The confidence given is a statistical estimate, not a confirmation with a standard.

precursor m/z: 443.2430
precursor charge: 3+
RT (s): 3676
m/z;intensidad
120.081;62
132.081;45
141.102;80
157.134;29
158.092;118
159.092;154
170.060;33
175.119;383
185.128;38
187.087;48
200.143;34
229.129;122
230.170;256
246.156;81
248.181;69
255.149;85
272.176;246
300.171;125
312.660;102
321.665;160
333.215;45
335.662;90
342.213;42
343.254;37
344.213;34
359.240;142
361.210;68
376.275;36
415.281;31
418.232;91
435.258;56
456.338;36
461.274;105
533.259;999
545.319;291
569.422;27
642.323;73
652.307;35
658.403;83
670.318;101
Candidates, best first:
1. [+229.1629]-MGDHLWIAR (firm)
Mods: a TMT 6/10/11-plex tag on the N-terminus; Formula: C57[13C]4H95N16[15N]O14S; Matched intensity: 77%; From protein: Glutamine synthetase (Glul, P15105); Protein positions: 214-222
What each peak is: 157.13 [int IA-CO], 158.09 [y1-NH3], 159.09 [imm. W], 175.12 [y1], 185.13 [int IA], 229.13 [y2-NH3], 230.17 [tag ion], 246.16 [y2], 272.18 [int LW-CO], 300.17 [int LW], 333.22 [a1], 335.66 [b4^2], 342.21 [y3-NH3], 359.24 [y3], 361.21 [b1], 418.23 [b2], 533.26 [b3], 545.32 [y4], 642.32 [a4], 652.31 [b4-H2O], 658.40 [y5], 670.32 [b4]

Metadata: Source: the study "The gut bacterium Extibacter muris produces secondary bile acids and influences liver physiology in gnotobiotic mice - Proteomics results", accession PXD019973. The sample comes from Mus musculus. Mice were colonized from birth with the minimal microbiota Oligo-MM with or without Extibacter muris and fed a low-fat or high-fat diet for eight weeks. Liver proteomes were measured by TMT-labelled untargeted proteomics to assess the effect of E. muris colonization. Sample details: material: liver. Proteins were cut into peptides with trypsin. The spectra were recorded on Q Exactive HF.